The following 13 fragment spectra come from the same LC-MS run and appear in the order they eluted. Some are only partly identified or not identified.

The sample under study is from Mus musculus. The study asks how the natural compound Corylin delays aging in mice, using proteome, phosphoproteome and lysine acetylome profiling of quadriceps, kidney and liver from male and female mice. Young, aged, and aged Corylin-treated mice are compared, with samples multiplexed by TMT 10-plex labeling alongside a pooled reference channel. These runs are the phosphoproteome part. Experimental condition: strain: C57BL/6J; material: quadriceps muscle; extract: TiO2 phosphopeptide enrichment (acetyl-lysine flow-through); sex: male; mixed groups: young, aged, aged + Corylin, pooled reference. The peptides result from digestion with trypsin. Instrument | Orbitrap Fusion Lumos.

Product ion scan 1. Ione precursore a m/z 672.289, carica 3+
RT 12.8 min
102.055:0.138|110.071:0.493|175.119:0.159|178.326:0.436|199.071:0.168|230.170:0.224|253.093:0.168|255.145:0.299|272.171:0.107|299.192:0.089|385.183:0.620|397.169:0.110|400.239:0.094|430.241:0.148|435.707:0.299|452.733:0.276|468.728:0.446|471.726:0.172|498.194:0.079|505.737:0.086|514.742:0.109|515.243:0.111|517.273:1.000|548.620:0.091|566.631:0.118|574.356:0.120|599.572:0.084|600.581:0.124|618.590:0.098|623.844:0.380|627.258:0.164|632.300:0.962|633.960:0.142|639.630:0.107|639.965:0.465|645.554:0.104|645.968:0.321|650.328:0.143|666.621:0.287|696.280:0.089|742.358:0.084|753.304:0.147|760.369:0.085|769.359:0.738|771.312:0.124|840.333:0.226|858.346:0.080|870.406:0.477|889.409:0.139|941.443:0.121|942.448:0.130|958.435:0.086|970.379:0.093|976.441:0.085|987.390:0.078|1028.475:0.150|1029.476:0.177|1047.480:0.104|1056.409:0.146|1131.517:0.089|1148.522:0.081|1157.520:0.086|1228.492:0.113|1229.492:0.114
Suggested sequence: [+229.1629]-S[+79.9663]TESGSESATHDSSAPR [confident]
Share of listed intensity explained: 69%; Backbone bonds with an ion: 13 of 16; Source protein: Small ribosomal subunit protein bS1m (Mrps28, Q9CY16); Cleavage: one end was not made by the enzyme
Ions assigned: 517.273 = y_5; 632.300 = y_6; 769.359 = y_7; 385.183 = y_7^2; 110.071 = imm(H); 870.406 = y_8; 255.145 = y_2-17; 435.707 = y_8^2; 666.621 = precursor-17^3; 840.333 = b_6-18; 230.170 = whole tag; 1029.476 = y_10 isotope; 253.093 = internal HD; 627.258 = b_3; 175.119 = y_1; 1028.475 = y_10; 430.241 = y_4; 753.304 = b_5-18; 1056.409 = b_8-18; 889.409 = b_7-98; 102.055 = imm(E); 942.448 = y_9 isotope; 771.312 = b_5; 941.443 = y_9; 1229.492 = b_10-18 isotope; 1228.492 = b_10-18; 515.243 = y_10^2 isotope; 397.169 = b_1; 514.742 = y_10^2; 272.171 = y_2; 639.630 = precursor-98^3; 1047.480 = b_9-98; 400.239 = b_2-98; 696.280 = b_4-18; 505.737 = y_10-18^2; 1157.520 = y_11; 760.369 = b_6-98; 976.441 = b_8-98; 1148.522 = b_10-98; 858.346 = b_6; 987.390 = b_7

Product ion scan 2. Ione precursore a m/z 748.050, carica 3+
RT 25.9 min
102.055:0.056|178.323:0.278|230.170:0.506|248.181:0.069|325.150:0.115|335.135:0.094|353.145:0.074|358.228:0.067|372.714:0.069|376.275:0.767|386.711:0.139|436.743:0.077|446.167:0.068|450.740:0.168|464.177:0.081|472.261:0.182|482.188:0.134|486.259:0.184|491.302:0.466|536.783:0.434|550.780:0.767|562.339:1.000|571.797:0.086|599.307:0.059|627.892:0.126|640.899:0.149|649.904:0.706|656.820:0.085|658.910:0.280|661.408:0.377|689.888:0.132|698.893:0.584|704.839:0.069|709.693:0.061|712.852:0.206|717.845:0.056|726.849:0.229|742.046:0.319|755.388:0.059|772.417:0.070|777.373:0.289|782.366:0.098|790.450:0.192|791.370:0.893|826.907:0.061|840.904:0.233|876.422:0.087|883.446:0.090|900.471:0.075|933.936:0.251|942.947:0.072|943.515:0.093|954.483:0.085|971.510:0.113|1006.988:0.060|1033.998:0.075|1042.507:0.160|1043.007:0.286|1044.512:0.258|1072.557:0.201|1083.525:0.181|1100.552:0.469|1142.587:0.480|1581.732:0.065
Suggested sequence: [+229.1629]-QREEQAEPDGT[-18.0106]EVADK[+229.1629] [probable]
Share of listed intensity explained: 65%; Backbone bonds with an ion: 12 of 15
Ions assigned: 562.339 = y_3; 791.370 = b_12^2; 376.275 = y_1; 550.780 = b_7^2; 230.170 = whole tag; 1142.587 = y_9; 1100.552 = b_7; 491.302 = y_2; 661.408 = y_4; 742.046 = precursor-18^3; 933.936 = b_15^2; 840.904 = b_13^2; 726.849 = b_11^2; 1072.557 = a_7; 790.450 = y_5; 486.259 = b_6^2; 1083.525 = b_7-17; 450.740 = b_5^2; 386.711 = b_4^2; 482.188 = internal PDGT[-18.0106]E; 971.510 = b_6; 782.366 = b_12-18^2; 943.515 = a_6; 883.446 = b_5-17; 876.422 = b_14^2; 571.797 = y_9^2; 656.820 = b_9^2; 954.483 = b_6-17; 900.471 = b_5; 353.145 = internal PDGT[-18.0106]; 772.417 = b_4; 358.228 = b_1; 1581.732 = b_12; 755.388 = b_4-17; 599.307 = b_8^2; 717.845 = b_11-18^2; 102.055 = imm(E)

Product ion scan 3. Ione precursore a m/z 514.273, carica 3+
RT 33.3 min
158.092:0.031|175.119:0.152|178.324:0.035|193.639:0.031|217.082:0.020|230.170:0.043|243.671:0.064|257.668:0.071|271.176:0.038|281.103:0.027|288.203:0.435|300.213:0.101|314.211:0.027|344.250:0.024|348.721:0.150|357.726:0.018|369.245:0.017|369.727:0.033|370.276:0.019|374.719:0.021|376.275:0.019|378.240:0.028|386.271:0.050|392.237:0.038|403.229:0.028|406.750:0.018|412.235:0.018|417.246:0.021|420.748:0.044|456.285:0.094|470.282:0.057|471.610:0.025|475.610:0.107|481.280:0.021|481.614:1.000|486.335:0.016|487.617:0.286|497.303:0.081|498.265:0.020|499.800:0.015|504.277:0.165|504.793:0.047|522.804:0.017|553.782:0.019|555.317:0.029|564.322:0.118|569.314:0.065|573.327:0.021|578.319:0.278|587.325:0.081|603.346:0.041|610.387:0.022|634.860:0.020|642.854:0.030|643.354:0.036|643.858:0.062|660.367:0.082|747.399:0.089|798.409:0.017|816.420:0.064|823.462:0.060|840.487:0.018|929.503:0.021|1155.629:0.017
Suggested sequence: [+229.1629]-RQLS[+79.9663]SGVSEIR [confident]
Share of listed intensity explained: 66%; Backbone bonds with an ion: 10 of 10; Source protein: Heat shock protein beta-1 (Hspb1, P14602); Cleavage: one end was not made by the enzyme
Ions assigned: 481.614 = precursor-98^3; 288.203 = y_2; 578.319 = b_9-98^2; 504.277 = y_4; 175.119 = y_1; 348.721 = b_4-98^2; 747.399 = y_7; 660.367 = y_6; 497.303 = b_2-17; 257.668 = b_2^2; 816.420 = y_8-98; 470.282 = b_7-98^2; 386.271 = b_1; 420.748 = b_6-98^2; 230.170 = whole tag; 603.346 = y_5; 271.176 = y_2-17; 392.237 = b_5-98^2; 158.092 = y_1-17; 193.639 = b_1^2; 314.211 = b_3^2; 610.387 = b_3-17; 929.503 = y_9-98; 417.246 = y_3; 217.082 = internal SE; 634.860 = b_10-98^2; 553.782 = b_8-18^2; 840.487 = b_6-98; 1155.629 = b_9-98; 486.335 = a_2

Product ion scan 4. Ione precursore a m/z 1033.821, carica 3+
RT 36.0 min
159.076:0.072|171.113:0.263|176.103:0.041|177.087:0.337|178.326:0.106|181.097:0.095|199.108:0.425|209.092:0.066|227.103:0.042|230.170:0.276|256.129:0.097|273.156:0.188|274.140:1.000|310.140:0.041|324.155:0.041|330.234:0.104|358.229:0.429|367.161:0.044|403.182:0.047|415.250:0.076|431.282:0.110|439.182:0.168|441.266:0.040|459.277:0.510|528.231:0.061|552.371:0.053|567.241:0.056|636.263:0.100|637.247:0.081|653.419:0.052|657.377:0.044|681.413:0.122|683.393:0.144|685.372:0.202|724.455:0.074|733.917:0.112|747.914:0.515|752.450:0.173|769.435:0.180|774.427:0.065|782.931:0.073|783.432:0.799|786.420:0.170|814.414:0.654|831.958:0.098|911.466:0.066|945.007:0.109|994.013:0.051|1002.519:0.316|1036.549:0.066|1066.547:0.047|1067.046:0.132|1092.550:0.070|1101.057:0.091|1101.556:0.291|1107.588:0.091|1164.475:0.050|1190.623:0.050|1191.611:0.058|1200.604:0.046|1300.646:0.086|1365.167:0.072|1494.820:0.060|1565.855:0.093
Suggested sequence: [+229.1629]-QTPEEPPK[+229.1629]EAPPEDQS[+79.9663]PTAEEPTG [probable]
Share of listed intensity explained: 79%; Backbone bonds with an ion: 15 of 23; Source protein: Myosin-binding protein C, fast-type (Mybpc2, Q5XKE0); Cleavage: one end was not made by the enzyme
Ions assigned: 274.140 = y_3; 783.432 = b_10^2; 814.414 = b_5; 747.914 = b_9^2; 459.277 = b_2; 358.229 = b_1; 199.108 = internal TP; 177.087 = y_2; 1002.519 = b_14^2; 230.170 = whole tag; 171.113 = internal TP-28; 685.372 = b_4; 752.450 = internal PPK[+229.1629]EA; 786.420 = a_5; 439.182 = internal PPED; 683.393 = b_8^2; 681.413 = internal EPPK[+229.1629]; 431.282 = a_2; 945.007 = b_13^2; 330.234 = a_1; 831.958 = b_11^2; 256.129 = y_3-18; 181.097 = internal TP-18; 1565.855 = b_10; 1101.057 = b_16-98^2; 159.076 = y_2-18; 911.466 = b_6; 209.092 = internal PE-18; 774.427 = b_10-18^2; 528.231 = internal PTAEE; 1494.820 = b_9; 567.241 = internal PPEDQ; 552.371 = internal PPK[+229.1629]; 994.013 = b_14-17^2; 403.182 = y_4; 1066.547 = b_15^2; 657.377 = a_4; 227.103 = internal PE; 324.155 = internal EPP; 441.266 = b_2-18

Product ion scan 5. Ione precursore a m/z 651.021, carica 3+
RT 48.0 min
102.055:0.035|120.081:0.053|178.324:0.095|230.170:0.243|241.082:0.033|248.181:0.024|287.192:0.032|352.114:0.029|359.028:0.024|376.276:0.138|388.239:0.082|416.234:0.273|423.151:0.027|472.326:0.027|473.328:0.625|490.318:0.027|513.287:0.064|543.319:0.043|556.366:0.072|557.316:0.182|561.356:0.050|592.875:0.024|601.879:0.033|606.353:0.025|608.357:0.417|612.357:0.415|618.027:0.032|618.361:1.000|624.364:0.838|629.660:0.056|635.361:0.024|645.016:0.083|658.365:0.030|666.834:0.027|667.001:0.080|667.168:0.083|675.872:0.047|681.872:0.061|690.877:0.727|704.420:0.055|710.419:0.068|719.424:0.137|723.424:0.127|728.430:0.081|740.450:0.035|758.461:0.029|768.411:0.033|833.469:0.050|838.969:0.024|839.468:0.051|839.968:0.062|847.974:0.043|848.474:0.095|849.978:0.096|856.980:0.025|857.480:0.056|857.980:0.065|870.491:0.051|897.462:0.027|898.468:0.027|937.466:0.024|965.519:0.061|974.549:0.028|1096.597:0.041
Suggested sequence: [+229.1629]-GEPPLFSRPST[+79.9663]PK[+229.1629] [probable]
Share of listed intensity explained: 53%; Backbone bonds with an ion: 8 of 12; Source protein: Striated muscle-specific serine/threonine-protein kinase (Speg, Q62407); Cleavage: one end was not made by the enzyme
Ions assigned: 618.361 = precursor-98^3; 690.877 = b_11-98^2; 473.328 = y_2; 416.234 = b_2; 230.170 = whole tag; 557.316 = b_8^2; 376.276 = y_1; 719.424 = y_11-98^2; 723.424 = b_5; 645.016 = precursor-18^3; 388.239 = a_2; 556.366 = y_3-98; 513.287 = b_3; 120.081 = imm(F); 870.491 = b_6; 1096.597 = b_8-17; 102.055 = imm(E); 740.450 = y_5-98; 768.411 = y_11^2; 287.192 = b_1

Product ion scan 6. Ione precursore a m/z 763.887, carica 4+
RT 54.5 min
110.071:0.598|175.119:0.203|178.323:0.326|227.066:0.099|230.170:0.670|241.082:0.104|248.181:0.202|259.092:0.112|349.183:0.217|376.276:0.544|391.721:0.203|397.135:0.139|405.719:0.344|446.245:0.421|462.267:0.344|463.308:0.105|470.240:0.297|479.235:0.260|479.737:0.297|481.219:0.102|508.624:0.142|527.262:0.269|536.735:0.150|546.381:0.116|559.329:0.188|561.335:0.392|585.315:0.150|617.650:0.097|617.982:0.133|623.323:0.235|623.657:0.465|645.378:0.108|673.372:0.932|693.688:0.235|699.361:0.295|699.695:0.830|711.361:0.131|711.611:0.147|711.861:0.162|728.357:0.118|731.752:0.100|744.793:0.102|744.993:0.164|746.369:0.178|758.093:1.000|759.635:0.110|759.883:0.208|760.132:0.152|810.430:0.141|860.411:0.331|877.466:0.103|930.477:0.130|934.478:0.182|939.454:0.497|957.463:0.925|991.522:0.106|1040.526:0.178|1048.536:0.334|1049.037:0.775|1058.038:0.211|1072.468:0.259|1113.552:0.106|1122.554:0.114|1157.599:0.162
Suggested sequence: no peptide assigned

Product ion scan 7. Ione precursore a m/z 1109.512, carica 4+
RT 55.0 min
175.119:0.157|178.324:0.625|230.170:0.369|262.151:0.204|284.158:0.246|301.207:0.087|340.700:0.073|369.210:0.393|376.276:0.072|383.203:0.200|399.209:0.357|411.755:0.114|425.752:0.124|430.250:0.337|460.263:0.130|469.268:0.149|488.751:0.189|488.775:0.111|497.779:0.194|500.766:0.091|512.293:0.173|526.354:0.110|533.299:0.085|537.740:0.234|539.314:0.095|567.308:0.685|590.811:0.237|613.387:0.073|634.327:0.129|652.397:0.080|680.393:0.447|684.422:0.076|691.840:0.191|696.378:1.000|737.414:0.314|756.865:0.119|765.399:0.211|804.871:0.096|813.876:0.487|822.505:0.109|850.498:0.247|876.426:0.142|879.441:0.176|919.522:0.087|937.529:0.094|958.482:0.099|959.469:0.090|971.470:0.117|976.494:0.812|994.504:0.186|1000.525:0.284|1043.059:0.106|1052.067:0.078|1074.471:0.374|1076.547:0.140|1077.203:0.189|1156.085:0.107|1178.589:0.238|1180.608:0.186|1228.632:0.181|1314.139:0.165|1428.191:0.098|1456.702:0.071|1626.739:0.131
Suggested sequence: [+229.1629]-AEHLGLSGADSDEDPAK[+229.1629]SASGGDLN[+0.9840]GC[+45.9877]VTTPNS[+79.9663]PSLHSR [possible]; or [+229.1629]-AEHLGLSGADSDEDPAK[+229.1629]SASGGDLNGC[+45.9877]VTTPNS[+79.9663]PSLHSR with an M+1 precursor [possible]
Source protein: Protein cordon-bleu (Cobl, Q5NBX1)
Ions assigned, assuming the first: 696.378 = y_6; 976.494 = y_9-98; 567.308 = b_3; 813.876 = b_14^2; 680.393 = b_4; 369.210 = b_5^2; 1074.471 = y_9; 230.170 = whole tag; 399.209 = y_3; 430.250 = b_2; 737.414 = b_5; 850.498 = b_6; 284.158 = b_3^2; 1178.589 = y_11-98; 590.811 = b_10^2; 537.740 = y_9^2; 765.399 = y_7-98; 262.151 = y_2; 383.203 = y_7-98^2; 497.779 = b_8^2; 691.840 = b_12^2; 488.751 = y_9-98^2; 1180.608 = b_10; 879.441 = y_8-98; 512.293 = y_4; 175.119 = y_1; 469.268 = b_7^2; 1076.547 = b_17^2; 1626.739 = b_14; 460.263 = b_7-18^2; 634.327 = b_11^2; 425.752 = b_6^2; 488.775 = b_8-18^2; 526.354 = internal PAK[+229.1629]; 822.505 = a_6; 804.871 = b_14-18^2; 539.314 = a_3; 937.529 = b_7; 301.207 = b_1; 919.522 = b_7-18; 533.299 = b_9^2; 652.397 = a_4; 684.422 = internal PAK[+229.1629]SA; 613.387 = internal PAK[+229.1629]S; 340.700 = b_4^2

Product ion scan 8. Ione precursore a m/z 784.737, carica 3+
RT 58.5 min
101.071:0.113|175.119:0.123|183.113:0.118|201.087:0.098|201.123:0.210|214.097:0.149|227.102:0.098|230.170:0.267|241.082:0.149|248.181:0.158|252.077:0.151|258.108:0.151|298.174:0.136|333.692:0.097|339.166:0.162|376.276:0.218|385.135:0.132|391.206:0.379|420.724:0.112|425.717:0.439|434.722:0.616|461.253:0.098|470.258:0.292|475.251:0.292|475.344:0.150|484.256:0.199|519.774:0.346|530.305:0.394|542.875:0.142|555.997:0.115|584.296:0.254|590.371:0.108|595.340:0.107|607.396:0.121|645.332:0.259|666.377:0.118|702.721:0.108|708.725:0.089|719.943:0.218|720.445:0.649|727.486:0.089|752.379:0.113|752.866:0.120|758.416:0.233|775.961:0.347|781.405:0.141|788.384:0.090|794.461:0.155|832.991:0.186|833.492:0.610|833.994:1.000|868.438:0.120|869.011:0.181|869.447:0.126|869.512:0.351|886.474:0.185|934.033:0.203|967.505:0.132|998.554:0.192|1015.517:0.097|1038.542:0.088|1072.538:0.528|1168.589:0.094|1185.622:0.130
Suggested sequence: [+229.1629]-K[+100.0160]HADSVAELGEQIDNLQR [probable]
Share of listed intensity explained: 46%; Backbone bonds with an ion: 14 of 17
Ions assigned: 434.722 = b_5^2; 1072.538 = y_9; 425.717 = b_5-18^2; 530.305 = y_4; 391.206 = b_4^2; 519.774 = b_7^2; 475.251 = b_6-18^2; 230.170 = whole tag; 645.332 = y_5; 584.296 = b_8^2; 758.416 = y_6; 484.256 = b_6^2; 886.474 = y_7; 258.108 = internal EQ; 781.405 = b_4; 298.174 = b_2^2; 967.505 = b_6; 1185.622 = y_10; 869.447 = y_7-17; 175.119 = y_1; 868.438 = b_5; 666.377 = b_3; 101.071 = imm(Q); 595.340 = b_2; 201.087 = internal AE; 1015.517 = y_8; 333.692 = b_3^2; 1168.589 = y_10-17; 1038.542 = b_7

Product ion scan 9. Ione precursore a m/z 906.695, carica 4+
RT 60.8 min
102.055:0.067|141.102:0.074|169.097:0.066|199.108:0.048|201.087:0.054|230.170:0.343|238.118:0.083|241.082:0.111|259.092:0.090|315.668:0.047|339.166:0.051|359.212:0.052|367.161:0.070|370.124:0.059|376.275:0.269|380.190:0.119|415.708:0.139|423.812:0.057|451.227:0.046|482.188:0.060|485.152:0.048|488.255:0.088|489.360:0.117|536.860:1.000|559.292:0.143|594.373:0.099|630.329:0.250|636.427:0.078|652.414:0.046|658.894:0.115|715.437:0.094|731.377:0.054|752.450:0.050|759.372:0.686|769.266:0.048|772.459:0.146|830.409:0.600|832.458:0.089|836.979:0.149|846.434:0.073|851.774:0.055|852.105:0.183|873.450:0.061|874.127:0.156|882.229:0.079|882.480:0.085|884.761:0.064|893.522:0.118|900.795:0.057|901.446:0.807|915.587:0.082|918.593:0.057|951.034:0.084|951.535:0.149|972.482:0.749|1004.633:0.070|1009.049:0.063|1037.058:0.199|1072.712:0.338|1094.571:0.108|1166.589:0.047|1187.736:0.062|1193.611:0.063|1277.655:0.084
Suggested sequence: [+229.1629]-EEAAEAAAPAS[+79.9663]QN[+0.9840]GDDLENLEDPEK[+229.1629]LK[+229.1629] with an M+1 precursor [probable]
Share of listed intensity explained: 74%; Backbone bonds with an ion: 21 of 26; Source protein: C->U-editing enzyme APOBEC-2 (Apobec2, Q9WV35)
Ions assigned: 536.860 = y_5^2; 901.446 = b_7; 972.482 = b_8; 759.372 = b_5; 830.409 = b_6; 230.170 = whole tag; 1072.712 = y_5; 376.275 = y_1; 630.329 = b_4; 1037.058 = y_14^2; 951.535 = y_12^2 isotope; 836.979 = y_10^2; 772.459 = y_9^2; 559.292 = b_3; 893.522 = y_11^2; 489.360 = y_2; 658.894 = y_7^2; 1094.571 = y_15^2; 594.373 = y_6^2; 715.437 = y_8^2; 488.255 = b_2; 951.034 = y_12^2; 141.102 = internal AP-28; 102.055 = imm(E); 169.097 = internal AP; 1187.736 = y_6; 873.450 = a_7; 423.812 = y_3^2; 731.377 = a_5; 201.087 = internal EA; 359.212 = b_1

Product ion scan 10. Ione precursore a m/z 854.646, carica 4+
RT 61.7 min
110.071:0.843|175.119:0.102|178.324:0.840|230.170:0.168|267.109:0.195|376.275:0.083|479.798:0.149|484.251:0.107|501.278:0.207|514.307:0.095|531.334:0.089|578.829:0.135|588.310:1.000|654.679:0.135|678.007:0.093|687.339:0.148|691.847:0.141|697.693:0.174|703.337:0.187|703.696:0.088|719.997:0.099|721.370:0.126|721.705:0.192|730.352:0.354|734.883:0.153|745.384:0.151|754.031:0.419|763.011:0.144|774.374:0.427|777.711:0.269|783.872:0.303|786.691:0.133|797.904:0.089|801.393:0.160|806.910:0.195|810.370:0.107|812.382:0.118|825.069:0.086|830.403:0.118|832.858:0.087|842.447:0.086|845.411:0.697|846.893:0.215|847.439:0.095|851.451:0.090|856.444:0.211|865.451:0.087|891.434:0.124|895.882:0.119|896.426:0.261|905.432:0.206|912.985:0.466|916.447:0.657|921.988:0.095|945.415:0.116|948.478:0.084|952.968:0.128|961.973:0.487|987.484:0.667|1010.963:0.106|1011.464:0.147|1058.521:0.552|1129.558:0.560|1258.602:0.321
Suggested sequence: [+229.1629]-TSLASLRS[+79.9663]EQSN[+0.9840]GS[+79.9663]VLHEAAAAAADSPAGTR [probable]
Share of listed intensity explained: 61%; Backbone bonds with an ion: 15 of 30; Source protein: Junctophilin-1 (Jph1, Q9ET80)
Ions assigned: 588.310 = y_6; 110.071 = imm(H); 845.411 = y_9; 987.484 = y_11; 916.447 = y_10; 1129.558 = y_13; 1058.521 = y_12; 961.973 = b_16-98^2; 774.374 = y_8; 1258.602 = y_14; 783.872 = b_12-18^2; 501.278 = y_5; 905.432 = b_15-98^2; 267.109 = internal HE; 703.337 = y_7; 230.170 = whole tag; 479.798 = b_7^2; 1011.464 = b_16^2 isotope; 763.011 = b_18^3; 691.847 = b_10^2; 578.829 = b_9-98^2; 786.691 = b_19^3; 895.882 = b_14-18^2; 812.382 = b_13-18^2; 945.415 = b_15-18^2; 484.251 = y_5-17; 810.370 = b_20^3; 1010.963 = b_16^2; 175.119 = y_1; 719.997 = b_17^3; 514.307 = b_8-98^2; 531.334 = b_3

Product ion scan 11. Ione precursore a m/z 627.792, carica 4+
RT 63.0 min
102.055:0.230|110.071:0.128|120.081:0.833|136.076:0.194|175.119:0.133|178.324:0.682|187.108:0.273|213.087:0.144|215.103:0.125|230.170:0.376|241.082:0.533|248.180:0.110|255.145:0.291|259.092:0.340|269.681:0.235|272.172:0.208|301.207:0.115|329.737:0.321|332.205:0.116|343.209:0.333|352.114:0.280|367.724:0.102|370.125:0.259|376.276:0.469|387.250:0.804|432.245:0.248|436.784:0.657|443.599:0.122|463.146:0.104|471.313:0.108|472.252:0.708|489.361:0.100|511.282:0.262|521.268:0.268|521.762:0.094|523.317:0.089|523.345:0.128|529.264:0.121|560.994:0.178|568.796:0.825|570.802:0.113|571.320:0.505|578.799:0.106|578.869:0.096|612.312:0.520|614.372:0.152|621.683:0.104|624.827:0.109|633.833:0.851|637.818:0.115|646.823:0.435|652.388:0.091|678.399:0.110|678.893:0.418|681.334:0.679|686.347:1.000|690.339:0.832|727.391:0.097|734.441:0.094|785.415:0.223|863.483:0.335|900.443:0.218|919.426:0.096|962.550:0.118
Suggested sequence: [+229.1629]-AK[+229.1629]DVC[+45.9877]DSC[+45.9877]SFN[+0.9840]VDVEAPR with an M+2 precursor [probable]
Share of listed intensity explained: 47%; Backbone bonds with an ion: 15 of 17; Source protein: Myosin-binding protein C, fast-type (Mybpc2, Q5XKE0)
Ions assigned: 686.347 = y_6; 120.081 = imm(F); 568.796 = b_6^2; 387.250 = b_3^2; 472.252 = y_4; 436.784 = b_4^2; 612.312 = b_7^2; 571.320 = y_5; 230.170 = whole tag; 343.209 = y_3; 329.737 = b_2^2; 255.145 = y_2-17; 187.108 = internal DV-28; 511.282 = b_5^2; 102.055 = imm(E); 785.415 = y_7; 900.443 = y_8; 272.172 = y_2; 175.119 = y_1; 215.103 = internal DV; 301.207 = b_1

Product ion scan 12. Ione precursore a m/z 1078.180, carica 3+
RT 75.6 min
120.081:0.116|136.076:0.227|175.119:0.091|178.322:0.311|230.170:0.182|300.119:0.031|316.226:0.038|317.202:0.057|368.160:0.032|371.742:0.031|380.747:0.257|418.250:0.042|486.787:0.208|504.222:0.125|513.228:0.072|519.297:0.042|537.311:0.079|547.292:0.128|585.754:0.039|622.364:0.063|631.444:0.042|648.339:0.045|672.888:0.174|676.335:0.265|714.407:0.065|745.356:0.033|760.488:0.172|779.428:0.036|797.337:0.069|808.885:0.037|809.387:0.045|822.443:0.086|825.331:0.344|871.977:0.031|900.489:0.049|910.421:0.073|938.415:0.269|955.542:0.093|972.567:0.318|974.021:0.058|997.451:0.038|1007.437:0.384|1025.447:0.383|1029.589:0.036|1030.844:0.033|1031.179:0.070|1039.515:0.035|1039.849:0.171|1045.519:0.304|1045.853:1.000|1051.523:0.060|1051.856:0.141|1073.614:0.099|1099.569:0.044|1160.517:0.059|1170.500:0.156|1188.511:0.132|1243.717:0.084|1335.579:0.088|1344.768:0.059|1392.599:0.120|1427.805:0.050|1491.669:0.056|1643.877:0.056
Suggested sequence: [+229.1629]-STEEC[+45.9877]LSYFGVSET[+79.9663]TGLTPDQ[+0.9840]VK[+229.1629]R [probable]
Share of listed intensity explained: 83%; Backbone bonds with an ion: 18 of 23; Source protein: Sarcoplasmic/endoplasmic reticulum calcium ATPase 1 (Atp2a1, Q8R429)
Ions assigned: 1045.853 = precursor-98^3 isotope; 1007.437 = b_7-18; 1025.447 = b_7; 825.331 = b_5; 972.567 = y_6; 1045.519 = precursor-98^3; 938.415 = b_6; 676.335 = b_4; 380.747 = y_4^2; 136.076 = imm(Y); 486.787 = y_6^2; 230.170 = whole tag; 672.888 = y_10^2; 760.488 = y_4; 1170.500 = b_8-18; 1188.511 = b_8; 547.292 = b_3; 1392.599 = b_10; 120.081 = imm(F); 1073.614 = y_7; 955.542 = y_6-17; 175.119 = y_1; 1335.579 = b_9; 822.443 = y_13-98^2; 1243.717 = y_9; 537.311 = y_7^2; 910.421 = a_6; 797.337 = a_5; 714.407 = y_11-98^2; 622.364 = y_9^2; 1344.768 = y_10; 1160.517 = a_8; 974.021 = y_16-98^2; 317.202 = b_1; 1491.669 = b_11; 1643.877 = y_13-98; 1427.805 = y_11-98; 900.489 = y_15-98^2; 648.339 = a_4; 631.444 = y_3; 418.250 = b_2; 519.297 = a_3; 997.451 = a_7; 316.226 = y_3^2; 368.160 = internal YFG; 871.977 = y_14-98^2

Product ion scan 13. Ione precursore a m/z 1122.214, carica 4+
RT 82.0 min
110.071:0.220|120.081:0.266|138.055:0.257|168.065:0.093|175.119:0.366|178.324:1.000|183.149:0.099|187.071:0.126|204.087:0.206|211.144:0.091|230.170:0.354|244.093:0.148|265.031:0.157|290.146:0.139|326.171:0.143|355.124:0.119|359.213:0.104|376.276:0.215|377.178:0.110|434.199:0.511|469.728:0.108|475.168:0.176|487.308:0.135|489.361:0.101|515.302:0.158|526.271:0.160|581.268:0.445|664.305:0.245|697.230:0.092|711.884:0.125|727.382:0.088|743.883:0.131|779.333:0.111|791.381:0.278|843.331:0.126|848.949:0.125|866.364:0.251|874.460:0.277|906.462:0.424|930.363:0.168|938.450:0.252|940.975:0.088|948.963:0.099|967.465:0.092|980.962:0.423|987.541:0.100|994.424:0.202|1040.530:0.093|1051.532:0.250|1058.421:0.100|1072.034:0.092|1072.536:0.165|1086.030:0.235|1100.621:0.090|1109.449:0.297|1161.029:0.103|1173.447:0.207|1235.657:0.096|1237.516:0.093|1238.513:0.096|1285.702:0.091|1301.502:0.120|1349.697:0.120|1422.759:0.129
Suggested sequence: [+229.1629]-EGVM[+15.9949]EFLLANHPLDC[+45.9877]PIC[+45.9877]DQGGEC[+45.9877]DLQDQSMMFGSDR with an M+2 precursor [likely]; or [+229.1629]-EGVM[+15.9949]EFLLANHPLDC[+45.9877]PIC[+45.9877]DQGGEC[+45.9877]DLQ[+0.9840]DQSMMFGSDR with an M+1 precursor [unlikely]; or [+229.1629]-EGVM[+15.9949]EFLLANHPLDC[+45.9877]PIC[+45.9877]DQ[+0.9840]GGEC[+45.9877]DLQDQSMMFGSDR with an M+1 precursor [unlikely]
Source protein: NADH-ubiquinone oxidoreductase 75 kDa subunit, mitochondrial (Ndufs1, Q91VD9)
Ions assigned, assuming the first: 434.199 = y_4; 581.268 = y_5; 906.462 = b_14^2; 980.962 = b_15^2; 175.119 = y_1; 230.170 = whole tag; 791.381 = b_5; 120.081 = imm(F); 938.450 = b_6; 1051.532 = b_7; 1086.030 = b_17^2; 110.071 = imm(H); 475.168 = internal PLDC[+45.9877]; 515.302 = b_3; 265.031 = internal DC[+45.9877]; 244.093 = internal DQ; 326.171 = internal PLD; 290.146 = y_2; 487.308 = a_3; 743.883 = b_11^2; 1422.759 = b_11-64; 187.071 = internal GE; 848.949 = b_13^2; 1349.697 = b_10; 377.178 = y_3; 359.213 = b_1; 987.541 = b_7-64; 183.149 = internal PL-28; 1235.657 = b_9; 211.144 = internal PL; 1285.702 = b_10-64; 1100.621 = b_8-64; 727.382 = b_5-64